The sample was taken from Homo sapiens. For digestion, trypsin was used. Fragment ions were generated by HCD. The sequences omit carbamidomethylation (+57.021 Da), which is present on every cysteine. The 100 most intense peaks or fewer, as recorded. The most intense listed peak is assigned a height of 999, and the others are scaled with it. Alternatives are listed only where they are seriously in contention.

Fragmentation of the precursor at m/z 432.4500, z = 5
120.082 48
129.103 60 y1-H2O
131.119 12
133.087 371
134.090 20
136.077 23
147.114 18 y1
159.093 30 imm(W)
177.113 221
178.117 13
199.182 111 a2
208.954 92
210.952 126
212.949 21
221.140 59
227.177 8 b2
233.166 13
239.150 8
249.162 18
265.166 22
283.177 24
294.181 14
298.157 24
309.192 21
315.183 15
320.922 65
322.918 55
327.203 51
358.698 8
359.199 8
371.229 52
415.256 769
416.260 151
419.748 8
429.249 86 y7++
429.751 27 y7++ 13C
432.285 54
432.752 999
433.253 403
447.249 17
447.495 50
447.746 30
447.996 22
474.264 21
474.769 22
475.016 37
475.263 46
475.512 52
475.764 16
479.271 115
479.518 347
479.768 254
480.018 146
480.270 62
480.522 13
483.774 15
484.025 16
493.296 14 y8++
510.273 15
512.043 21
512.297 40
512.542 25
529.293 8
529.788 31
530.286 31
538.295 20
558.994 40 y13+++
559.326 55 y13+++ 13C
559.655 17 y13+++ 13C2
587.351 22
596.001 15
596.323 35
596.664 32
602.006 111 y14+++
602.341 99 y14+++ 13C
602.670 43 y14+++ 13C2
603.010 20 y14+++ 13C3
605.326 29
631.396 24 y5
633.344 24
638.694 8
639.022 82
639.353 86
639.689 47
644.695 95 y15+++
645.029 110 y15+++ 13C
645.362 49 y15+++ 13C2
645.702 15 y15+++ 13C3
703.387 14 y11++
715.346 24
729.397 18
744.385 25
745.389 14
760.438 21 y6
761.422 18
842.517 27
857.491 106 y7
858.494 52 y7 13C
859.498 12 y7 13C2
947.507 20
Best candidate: LIQELRPHWKPEQVRTK
Match confidence: very likely, 90%
Next best: none
Modified residues: none; Calculated monoisotopic mass: 2157.2171 Da; Precursor mass error: -1.6 ppm; Bond coverage: 9 of 16; Protein match: Ethanolamine kinase 2 (ETNK2, Q9NVF9); Position in protein: 70-86; Species: Homo sapiens; Precursor neutral mass: 2157.214 Da; Order taken from the database: L5-R6, P7-W9, Q13-T16